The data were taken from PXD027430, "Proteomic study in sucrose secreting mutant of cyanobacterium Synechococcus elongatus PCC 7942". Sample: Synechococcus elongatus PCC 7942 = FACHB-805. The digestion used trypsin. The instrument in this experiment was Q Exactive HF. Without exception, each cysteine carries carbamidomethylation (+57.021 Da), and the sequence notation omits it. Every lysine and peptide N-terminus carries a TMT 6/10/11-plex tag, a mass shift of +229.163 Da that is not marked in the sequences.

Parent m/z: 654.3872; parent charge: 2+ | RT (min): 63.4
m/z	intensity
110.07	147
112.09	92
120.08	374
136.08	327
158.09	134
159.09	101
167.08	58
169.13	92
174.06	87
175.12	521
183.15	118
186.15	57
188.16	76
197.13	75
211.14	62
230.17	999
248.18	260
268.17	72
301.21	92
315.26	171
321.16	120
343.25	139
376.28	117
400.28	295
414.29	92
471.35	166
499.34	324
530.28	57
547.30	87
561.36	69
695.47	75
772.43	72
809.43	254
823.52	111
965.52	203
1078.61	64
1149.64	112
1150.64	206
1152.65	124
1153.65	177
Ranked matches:
1) IGVPVAGFYR (confident, 99%)
Modified residues: only the fixed ones | Monoisotopic mass: 1306.7600 Da | Error: -0.2 ppm | Intensity explained: 67% | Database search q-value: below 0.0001 | From protein: 1,4-alpha-glucan branching enzyme GlgB (glgB, P16954) | Location: 701-710 | Protein's organism: Synechococcus elongatus | Measured neutral mass: 1306.760 Da
Identified fragments: Imm-R-NH3 112.09, Imm-F 120.08, Imm-Y 136.08, y1-NH3 158.09, int VP-CO 169.13, y1 175.12, int VP 197.13, whole tag 230.17, int PVA 268.17, a1 315.26, y2-NH3 321.16, b1 343.25, b2 400.28, a3 471.35, b3 499.34, b5 695.47, y7 809.43, b7 823.52, y9 965.52